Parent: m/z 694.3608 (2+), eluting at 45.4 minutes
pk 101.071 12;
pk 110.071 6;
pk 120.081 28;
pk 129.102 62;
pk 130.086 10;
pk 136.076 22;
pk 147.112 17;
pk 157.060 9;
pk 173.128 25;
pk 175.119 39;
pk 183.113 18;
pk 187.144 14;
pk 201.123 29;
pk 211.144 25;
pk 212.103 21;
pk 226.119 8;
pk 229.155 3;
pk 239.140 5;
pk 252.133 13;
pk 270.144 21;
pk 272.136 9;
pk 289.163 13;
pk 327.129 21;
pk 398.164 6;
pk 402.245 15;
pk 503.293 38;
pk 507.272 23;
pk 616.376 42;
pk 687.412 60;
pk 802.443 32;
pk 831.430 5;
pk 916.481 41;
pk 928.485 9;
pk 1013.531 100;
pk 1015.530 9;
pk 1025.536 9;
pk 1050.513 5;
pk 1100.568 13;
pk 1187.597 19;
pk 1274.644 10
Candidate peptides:
1) LSSSPNDALTLNR (prob. 0.99)
Modifications: none | Theoretical neutral mass: 1386.7103 Da | Precursor error: -2.3 ppm | Explained intensity: 69% | Bond coverage: 12 of 12 | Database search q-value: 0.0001 | Precursor neutral mass: 1386.707 Da | Residues the ladder does not order: none
Assigned peaks:
175.119 → y1
289.163 → y2
402.245 → y3
503.293 → y4
616.376 → y5
687.412 → y6
802.443 → y7
916.481 → y8
1013.531 → y9
507.272 → y9^2
1100.568 → y10
1187.597 → y11
1274.644 → y12
201.123 → b2
272.136 → y2-17
183.113 → b2-18
270.144 → b3-18
173.128 → a2
212.103 → internal PN
327.129 → internal PND
398.164 → internal PNDA

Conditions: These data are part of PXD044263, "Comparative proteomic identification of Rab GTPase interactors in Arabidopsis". Species sampled: Arabidopsis thaliana. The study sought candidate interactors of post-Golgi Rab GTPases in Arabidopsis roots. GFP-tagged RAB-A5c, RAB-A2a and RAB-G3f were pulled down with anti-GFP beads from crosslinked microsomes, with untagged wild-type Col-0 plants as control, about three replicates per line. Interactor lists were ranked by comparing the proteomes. Conditions of this sample: strain: Col-0; material: roots; treatment: naphthyl acetic acid; dose: 5 µM; time: 3 days after treatment (17 days growth); medium: 0.3x Murashige and Skoog, 1% sucrose, liquid; extract: anti-GFP co-immunoprecipitation of crosslinked microsomes. Enzyme used for proteolysis: trypsin. Acquisition was done on Q Exactive.